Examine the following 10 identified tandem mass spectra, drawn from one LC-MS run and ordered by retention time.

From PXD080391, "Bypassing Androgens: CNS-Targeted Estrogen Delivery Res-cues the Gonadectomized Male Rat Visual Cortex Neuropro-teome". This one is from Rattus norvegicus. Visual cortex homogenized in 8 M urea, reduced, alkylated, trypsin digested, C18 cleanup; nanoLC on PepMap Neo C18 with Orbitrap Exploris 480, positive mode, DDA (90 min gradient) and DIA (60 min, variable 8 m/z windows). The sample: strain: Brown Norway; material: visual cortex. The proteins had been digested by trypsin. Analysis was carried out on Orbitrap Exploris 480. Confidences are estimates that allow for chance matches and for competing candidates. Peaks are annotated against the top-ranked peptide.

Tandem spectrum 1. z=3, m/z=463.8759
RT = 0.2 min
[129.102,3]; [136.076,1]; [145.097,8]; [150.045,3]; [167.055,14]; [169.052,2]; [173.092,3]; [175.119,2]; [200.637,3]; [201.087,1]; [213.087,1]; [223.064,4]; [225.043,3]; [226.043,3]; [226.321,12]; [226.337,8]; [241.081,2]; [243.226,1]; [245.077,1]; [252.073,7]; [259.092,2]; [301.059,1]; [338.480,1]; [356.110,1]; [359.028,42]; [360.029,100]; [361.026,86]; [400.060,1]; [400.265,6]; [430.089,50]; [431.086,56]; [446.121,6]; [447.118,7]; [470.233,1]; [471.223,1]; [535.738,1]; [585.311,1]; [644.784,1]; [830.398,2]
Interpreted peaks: y1 at 175.119, y3 at 400.265, y3^2+ at 200.637, y7 at 830.398, y11^2+ at 644.784, b2 at 173.092, y8-H2O^2+ at 471.223, y9-H2O^2+ at 535.738, a2 at 145.097
Best hit: TAEEEDEADPKR
ID confidence: 90%

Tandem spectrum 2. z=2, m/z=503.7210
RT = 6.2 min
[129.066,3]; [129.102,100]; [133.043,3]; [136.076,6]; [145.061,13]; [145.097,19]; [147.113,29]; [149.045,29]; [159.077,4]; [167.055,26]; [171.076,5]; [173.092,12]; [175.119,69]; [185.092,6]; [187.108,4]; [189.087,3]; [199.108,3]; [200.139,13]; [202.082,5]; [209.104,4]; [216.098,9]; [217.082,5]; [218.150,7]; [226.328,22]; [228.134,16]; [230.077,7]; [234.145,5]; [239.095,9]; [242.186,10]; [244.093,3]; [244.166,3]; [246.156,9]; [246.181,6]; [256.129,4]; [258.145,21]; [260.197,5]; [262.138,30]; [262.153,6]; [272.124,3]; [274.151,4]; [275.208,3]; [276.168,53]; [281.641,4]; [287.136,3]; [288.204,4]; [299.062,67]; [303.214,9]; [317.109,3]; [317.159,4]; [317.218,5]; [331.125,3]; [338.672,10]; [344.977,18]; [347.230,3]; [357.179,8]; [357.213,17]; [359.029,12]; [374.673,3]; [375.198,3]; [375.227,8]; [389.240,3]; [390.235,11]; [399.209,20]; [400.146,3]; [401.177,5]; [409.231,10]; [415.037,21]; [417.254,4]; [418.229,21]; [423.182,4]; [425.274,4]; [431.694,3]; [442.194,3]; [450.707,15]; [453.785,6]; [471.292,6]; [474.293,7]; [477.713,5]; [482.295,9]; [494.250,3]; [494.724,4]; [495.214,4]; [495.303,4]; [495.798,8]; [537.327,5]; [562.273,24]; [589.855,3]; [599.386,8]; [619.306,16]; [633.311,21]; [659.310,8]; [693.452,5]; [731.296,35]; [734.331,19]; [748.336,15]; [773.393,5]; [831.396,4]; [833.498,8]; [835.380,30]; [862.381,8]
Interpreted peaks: y1 at 175.119, y2 at 262.153, y3 at 399.209, y4 at 562.273, y4^2+ at 281.641, y5 at 633.311, y5^2+ at 317.159, y6 at 748.336, y6^2+ at 374.673, y7 at 862.381, y7^2+ at 431.694, b2 at 145.061, y7-NH3^2+ at 423.182, Y immonium at 136.076
Best hit: GSNDAYHSR
ID confidence: 99%
Apparently also in the isolation window: ATTDNSPSSK, charge 2, m/z 504.23; its peaks: y1 at 147.113, b2 at 173.092, y2 at 234.145, y4 at 418.229, y6 at 619.306, y7 at 734.331, y8 at 835.380

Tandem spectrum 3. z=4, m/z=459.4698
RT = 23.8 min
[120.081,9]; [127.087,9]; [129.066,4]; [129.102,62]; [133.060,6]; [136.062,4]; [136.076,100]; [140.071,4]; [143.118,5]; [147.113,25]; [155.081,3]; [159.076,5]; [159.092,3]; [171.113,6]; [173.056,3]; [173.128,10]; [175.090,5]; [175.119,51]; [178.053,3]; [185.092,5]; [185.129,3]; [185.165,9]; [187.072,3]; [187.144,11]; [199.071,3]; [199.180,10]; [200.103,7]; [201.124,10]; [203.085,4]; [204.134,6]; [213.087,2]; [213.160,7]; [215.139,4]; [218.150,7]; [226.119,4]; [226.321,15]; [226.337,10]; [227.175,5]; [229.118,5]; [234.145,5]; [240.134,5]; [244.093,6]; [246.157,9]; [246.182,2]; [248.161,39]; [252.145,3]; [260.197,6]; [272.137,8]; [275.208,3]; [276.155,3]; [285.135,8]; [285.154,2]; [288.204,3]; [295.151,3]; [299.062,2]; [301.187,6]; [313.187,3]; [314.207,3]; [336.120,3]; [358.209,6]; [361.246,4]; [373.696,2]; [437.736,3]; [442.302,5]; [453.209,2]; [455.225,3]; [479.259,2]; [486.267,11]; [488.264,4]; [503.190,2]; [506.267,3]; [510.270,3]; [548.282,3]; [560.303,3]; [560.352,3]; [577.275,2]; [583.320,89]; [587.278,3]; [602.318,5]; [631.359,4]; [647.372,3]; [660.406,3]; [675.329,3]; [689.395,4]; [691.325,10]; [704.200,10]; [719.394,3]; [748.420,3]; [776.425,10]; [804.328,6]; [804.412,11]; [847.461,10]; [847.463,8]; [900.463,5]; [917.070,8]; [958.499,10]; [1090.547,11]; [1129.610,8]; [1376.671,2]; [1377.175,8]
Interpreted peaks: y1 at 175.119, y4 at 560.352, y5 at 689.395, y6 at 776.425, y7 at 847.463, y8^2+ at 488.264, y9 at 1090.547, y10^2+ at 602.318, b2 at 203.085, b5 at 503.190, y8-NH3 at 958.499, y8-H2O^2+ at 479.259, a2 at 175.090
Best hit: AMENGEIDQASEEKKR
ID confidence: 90%

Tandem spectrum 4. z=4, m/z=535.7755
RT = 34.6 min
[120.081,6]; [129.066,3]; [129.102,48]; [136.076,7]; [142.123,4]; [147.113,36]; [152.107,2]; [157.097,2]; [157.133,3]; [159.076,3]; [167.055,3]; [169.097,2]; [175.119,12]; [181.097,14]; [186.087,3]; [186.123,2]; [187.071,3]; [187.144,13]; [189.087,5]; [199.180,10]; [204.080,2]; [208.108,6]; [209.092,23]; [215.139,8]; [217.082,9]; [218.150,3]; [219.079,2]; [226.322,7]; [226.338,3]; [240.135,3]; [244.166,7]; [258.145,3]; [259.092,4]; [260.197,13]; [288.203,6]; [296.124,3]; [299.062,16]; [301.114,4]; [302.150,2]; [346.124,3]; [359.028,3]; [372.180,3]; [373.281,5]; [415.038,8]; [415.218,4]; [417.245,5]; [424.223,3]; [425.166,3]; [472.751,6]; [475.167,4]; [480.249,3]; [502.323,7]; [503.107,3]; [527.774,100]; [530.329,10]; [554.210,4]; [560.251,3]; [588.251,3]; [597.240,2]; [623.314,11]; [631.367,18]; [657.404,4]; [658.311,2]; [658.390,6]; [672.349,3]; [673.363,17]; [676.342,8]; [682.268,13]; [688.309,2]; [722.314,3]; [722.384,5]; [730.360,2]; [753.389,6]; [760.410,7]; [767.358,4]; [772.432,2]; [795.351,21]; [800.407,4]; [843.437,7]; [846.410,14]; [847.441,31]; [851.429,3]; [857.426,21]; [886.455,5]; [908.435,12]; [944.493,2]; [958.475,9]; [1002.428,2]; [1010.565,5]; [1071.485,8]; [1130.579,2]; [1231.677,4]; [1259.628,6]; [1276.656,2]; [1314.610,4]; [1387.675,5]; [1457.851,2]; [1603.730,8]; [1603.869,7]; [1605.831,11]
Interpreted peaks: y1 at 175.119, y2 at 288.203, y3 at 417.245, y4 at 530.329, y5 at 658.390, y9 at 1010.565, b5 at 560.251, b7 at 688.309, b10 at 1002.428, b13 at 1314.610, a2 at 204.080
Best hit: C(cam)AKAEAGEGQKPSPAQLELR
ID confidence: 90%
Apparently also in the isolation window: KKELEEEVSNFQK, charge 3, m/z 536.61; its peaks: y1 at 147.113, y5 at 623.314, y6 at 722.384, y7 at 851.429, b7 at 886.455

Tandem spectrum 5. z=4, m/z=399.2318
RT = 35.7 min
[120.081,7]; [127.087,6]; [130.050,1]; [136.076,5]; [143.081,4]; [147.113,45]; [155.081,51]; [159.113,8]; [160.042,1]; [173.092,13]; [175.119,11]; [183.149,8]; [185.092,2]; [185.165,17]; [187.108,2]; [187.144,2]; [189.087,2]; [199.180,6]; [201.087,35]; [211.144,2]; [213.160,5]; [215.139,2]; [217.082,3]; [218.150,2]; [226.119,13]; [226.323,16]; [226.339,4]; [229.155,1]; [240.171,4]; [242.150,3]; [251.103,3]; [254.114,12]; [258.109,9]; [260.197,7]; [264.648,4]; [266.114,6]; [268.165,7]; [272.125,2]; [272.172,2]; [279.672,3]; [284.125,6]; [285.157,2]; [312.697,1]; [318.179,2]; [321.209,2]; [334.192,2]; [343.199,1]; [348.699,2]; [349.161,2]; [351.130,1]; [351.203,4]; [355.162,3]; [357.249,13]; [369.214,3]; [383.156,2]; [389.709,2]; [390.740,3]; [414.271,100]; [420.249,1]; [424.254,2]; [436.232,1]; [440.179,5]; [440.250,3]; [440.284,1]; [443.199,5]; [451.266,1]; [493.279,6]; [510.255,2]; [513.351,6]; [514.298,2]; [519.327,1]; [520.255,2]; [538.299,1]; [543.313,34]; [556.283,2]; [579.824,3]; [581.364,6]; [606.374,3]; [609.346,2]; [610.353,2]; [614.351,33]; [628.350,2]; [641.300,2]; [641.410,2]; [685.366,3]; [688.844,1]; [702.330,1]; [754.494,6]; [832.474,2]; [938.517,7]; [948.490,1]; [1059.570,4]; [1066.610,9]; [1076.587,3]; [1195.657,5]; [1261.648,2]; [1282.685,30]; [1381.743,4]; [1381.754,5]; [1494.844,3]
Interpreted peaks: y1 at 175.119, y4 at 581.364, y5^2+ at 348.699, y7 at 938.517, y8 at 1066.610, y9 at 1195.657, y10 at 1282.685, y11 at 1381.754, y12 at 1494.844, b2 at 213.160, a2 at 185.165
Best hit: VLVSEKLEDLHRR
ID confidence: 90%

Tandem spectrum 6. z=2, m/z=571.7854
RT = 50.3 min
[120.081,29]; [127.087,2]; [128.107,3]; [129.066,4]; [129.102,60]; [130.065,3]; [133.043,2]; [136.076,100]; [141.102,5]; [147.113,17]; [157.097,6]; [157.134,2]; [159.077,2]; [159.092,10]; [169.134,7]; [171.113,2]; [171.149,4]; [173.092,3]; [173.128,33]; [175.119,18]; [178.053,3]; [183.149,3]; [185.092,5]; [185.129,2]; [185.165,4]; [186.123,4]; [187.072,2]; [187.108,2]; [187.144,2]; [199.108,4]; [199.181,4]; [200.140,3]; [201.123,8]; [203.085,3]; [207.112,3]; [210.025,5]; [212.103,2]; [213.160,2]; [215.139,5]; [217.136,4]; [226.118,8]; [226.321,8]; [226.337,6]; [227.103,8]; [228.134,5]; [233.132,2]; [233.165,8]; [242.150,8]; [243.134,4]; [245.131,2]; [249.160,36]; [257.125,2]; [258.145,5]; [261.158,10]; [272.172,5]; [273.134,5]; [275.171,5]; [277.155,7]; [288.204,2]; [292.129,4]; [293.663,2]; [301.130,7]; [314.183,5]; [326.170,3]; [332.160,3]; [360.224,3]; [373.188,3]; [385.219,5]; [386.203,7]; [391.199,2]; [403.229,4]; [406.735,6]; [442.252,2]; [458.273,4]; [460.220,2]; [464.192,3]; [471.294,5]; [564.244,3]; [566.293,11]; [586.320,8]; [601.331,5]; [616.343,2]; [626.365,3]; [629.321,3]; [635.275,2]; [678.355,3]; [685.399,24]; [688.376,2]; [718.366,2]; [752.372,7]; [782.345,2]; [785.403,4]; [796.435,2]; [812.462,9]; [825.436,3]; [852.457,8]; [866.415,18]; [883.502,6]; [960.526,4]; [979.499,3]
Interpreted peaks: y1 at 147.113, y2 at 275.171, y3 at 403.229, y4 at 566.293, y5 at 752.372, y6 at 866.415, y7 at 979.499, b2 at 277.155, b3 at 391.199, y1-H2O at 129.102, y2-NH3 at 258.145, y3-H2O at 385.219, y3-NH3 at 386.203, b3-H2O at 373.188, a2 at 249.160, int. NWY at 464.192, Y immonium at 136.076, W immonium at 159.092
Best hit: YLNWYQQK
ID confidence: 99%

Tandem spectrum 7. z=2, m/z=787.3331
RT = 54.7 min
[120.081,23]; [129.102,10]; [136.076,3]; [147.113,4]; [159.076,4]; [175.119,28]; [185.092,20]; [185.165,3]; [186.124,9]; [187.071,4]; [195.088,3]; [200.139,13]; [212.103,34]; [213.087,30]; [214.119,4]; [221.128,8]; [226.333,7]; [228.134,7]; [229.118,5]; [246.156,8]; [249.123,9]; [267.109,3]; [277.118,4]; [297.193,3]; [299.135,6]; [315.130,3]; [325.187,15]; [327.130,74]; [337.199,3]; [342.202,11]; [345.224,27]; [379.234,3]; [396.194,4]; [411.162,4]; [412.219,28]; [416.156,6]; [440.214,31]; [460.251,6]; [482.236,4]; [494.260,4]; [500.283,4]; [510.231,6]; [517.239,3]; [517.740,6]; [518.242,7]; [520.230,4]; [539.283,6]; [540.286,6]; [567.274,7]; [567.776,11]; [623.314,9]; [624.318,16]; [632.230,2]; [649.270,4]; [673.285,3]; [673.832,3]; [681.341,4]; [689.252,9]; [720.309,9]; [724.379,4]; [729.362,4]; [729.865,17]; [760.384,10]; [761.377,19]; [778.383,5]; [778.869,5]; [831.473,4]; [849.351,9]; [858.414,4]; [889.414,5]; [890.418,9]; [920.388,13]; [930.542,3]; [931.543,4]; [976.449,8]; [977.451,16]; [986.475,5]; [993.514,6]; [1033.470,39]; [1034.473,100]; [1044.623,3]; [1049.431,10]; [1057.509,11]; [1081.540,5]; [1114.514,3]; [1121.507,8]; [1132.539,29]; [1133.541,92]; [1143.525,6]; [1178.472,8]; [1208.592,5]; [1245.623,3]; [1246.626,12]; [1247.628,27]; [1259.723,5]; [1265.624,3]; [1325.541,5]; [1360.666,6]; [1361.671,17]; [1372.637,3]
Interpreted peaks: y1 at 175.119, y4 at 520.230, y5 at 649.270, y6 at 720.309, y7 at 849.351, y8 at 920.388, y9 at 1049.431, y10 at 1178.472, y11 at 1325.541, b2 at 249.123, b3 at 396.194, a2 at 221.128, F immonium at 120.081
Best hit: FTFEEAEAEC(cam)ANR
ID confidence: 90%

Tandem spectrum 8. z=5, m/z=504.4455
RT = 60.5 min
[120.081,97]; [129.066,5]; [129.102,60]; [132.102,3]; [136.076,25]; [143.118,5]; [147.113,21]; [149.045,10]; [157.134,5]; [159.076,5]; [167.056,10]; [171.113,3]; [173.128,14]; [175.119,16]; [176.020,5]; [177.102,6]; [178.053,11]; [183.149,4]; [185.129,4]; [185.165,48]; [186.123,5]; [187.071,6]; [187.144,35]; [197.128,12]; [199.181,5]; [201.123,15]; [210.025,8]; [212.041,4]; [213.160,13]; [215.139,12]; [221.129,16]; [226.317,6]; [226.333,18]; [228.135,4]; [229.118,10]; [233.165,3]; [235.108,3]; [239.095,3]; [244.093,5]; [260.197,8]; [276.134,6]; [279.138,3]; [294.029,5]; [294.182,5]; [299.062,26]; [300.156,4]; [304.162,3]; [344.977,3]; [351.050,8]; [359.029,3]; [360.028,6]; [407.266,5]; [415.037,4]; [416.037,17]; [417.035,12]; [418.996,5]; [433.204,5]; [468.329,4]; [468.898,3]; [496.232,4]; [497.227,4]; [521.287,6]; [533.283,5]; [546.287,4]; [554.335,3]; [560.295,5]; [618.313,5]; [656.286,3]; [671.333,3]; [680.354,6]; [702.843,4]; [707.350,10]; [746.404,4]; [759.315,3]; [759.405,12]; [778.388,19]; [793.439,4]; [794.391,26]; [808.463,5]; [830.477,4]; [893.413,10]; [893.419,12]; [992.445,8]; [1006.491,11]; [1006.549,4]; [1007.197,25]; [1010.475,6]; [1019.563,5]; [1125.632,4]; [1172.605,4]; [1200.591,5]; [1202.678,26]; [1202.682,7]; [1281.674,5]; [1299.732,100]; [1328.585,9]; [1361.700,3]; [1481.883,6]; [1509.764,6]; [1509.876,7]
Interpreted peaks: y1 at 175.119, y4 at 521.287, y6 at 707.350, y7 at 778.388, y8 at 893.413, y9 at 1006.491, y10^2+ at 560.295, y23^3+ at 794.391, b13 at 1328.585, y11-H2O at 1172.605, b10-NH3 at 992.445, b10-H2O^2+ at 496.232, b13-NH3^2+ at 656.286, int. LGG at 228.135, int. GGE at 244.093, int. ELG at 300.156, F immonium at 120.081
Best hit: HGKELGGESNFGDALLDAGESMKR
ID confidence: 90%

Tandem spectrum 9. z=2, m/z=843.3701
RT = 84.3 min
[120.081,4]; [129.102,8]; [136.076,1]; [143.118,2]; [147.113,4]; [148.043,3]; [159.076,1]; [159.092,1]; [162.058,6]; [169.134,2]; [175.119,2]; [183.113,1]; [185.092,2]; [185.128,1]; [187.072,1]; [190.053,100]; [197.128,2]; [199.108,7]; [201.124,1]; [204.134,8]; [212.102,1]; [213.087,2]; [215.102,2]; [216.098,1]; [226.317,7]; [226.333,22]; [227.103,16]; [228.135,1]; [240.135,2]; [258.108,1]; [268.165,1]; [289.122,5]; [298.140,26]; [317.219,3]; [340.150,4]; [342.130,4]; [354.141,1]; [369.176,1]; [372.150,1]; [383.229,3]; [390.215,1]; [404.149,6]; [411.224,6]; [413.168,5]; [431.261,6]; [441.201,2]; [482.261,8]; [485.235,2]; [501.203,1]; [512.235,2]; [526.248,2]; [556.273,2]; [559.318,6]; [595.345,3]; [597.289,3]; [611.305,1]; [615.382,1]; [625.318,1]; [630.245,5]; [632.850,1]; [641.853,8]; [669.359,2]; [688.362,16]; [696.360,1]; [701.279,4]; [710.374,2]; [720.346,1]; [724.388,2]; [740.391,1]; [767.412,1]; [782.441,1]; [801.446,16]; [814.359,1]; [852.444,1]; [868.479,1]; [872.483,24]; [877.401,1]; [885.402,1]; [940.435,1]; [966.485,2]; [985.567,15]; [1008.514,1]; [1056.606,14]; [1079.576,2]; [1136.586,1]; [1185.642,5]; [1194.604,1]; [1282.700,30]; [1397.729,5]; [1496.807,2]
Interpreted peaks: y1 at 147.113, y2 at 204.134, y3 at 390.215, y6 at 720.346, y8 at 940.435, b2 at 187.072, y1-H2O at 129.102, a2 at 159.076, Y immonium at 136.076, W immonium at 159.092
Best hit: DASQTGWGYWGSWGK
ID confidence: 90%

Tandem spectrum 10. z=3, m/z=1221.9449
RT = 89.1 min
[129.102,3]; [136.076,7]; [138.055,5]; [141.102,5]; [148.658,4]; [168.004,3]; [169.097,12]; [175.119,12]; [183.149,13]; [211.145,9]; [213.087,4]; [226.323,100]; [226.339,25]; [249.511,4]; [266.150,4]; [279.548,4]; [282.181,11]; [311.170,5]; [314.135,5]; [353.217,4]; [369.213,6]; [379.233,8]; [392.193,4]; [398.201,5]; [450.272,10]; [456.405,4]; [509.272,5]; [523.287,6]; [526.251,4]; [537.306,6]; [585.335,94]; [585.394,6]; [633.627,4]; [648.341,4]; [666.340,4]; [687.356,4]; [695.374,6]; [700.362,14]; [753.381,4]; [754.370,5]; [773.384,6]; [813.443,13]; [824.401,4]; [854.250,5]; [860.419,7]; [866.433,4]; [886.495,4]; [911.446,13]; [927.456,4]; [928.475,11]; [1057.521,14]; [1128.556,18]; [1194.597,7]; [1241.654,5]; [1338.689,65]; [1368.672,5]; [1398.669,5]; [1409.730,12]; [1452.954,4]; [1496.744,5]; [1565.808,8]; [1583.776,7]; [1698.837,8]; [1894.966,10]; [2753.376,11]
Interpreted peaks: y1 at 175.119, y5 at 585.335, y6 at 700.362, y7 at 813.443, y8 at 928.475, y9 at 1057.521, y10 at 1128.556, y11 at 1241.654, y12 at 1338.689, y13 at 1409.730, y14 at 1496.744, y15 at 1583.776, y27 at 2753.376, b3 at 314.135, b7 at 666.340, b8 at 753.381, b10 at 911.446, y27-NH3^2+ at 1368.672, b7-H2O at 648.341, int. PA-CO at 141.102, int. PA at 169.097, int. PL-CO at 183.149, int. PL at 211.145, int. DP at 213.087, int. PAP at 266.150, int. APL at 282.181, int. PVN at 311.170, int. APLA at 353.217, int. PLAS at 369.213, int. PAPL at 379.233, int. SPVN at 398.201, int. PAPLA at 450.272, int. PPAGSL at 523.287, int. PLAED at 526.251, int. PAPLAS at 537.306, Y immonium at 136.076
Best hit: SEPAPLASSAPPAGSLYSSPVNSSAPLAEDIDPELAR
ID confidence: 90%